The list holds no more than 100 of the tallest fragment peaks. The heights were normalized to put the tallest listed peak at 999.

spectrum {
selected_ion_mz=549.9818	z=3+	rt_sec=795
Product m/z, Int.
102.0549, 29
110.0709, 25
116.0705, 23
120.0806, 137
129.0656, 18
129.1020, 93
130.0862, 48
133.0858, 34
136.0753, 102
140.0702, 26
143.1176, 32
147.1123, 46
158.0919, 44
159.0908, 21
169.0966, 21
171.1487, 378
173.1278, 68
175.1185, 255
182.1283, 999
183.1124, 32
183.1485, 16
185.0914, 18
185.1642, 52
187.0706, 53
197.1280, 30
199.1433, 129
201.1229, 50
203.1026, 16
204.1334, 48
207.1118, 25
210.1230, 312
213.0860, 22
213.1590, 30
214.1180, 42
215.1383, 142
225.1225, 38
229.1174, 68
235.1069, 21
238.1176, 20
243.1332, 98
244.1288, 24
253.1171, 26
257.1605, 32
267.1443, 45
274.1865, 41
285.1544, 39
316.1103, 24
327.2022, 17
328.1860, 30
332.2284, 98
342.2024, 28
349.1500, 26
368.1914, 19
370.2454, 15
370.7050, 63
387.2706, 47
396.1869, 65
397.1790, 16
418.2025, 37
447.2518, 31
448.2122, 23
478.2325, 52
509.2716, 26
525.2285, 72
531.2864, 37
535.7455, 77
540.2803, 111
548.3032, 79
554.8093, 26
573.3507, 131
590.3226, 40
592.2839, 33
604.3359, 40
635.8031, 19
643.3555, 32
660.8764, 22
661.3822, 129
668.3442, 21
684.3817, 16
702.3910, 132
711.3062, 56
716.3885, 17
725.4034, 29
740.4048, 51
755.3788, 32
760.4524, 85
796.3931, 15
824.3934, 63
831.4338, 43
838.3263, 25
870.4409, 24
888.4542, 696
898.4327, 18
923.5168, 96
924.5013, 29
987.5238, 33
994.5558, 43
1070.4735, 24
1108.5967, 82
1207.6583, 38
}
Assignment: VVEIVNAYVLTDK[Carbamidomethyl]K
Assignment confidence: 70%
Labelled peaks:
  147.1123 y1+
  332.2284 y2+
  447.2518 y3+
  548.3032 y4+
  661.3822 y5+
  760.4524 y6+
  923.5168 y7+
  994.5558 y8+
  1108.5967 y9+
  554.8093 y9++
  1207.6583 y10+
  604.3359 y10++
  660.8764 y11++
  725.4034 y12++
  199.1433 b2+
  328.1860 b3+
  129.1020 y1-H2O+
  130.0862 y1-NH3+
  716.3885 y12-H2O++
  171.1487 a2+
  285.1544 internal-VNA
  327.2022 internal-IVN
  342.2024 internal-VEI
  349.1500 internal-NAY
  102.0549 immonium E
  136.0753 immonium Y

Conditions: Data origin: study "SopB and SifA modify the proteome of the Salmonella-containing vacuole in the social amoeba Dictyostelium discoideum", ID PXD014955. The study's record names Dictyostelium discoideum and Salmonella enterica subsp. enterica serovar Typhimurium str. 14028S. Sample conditions: fraction: gel slice 3. The sample was digested using trypsin. Instrument and fragmentation method: Q Exactive, HCD.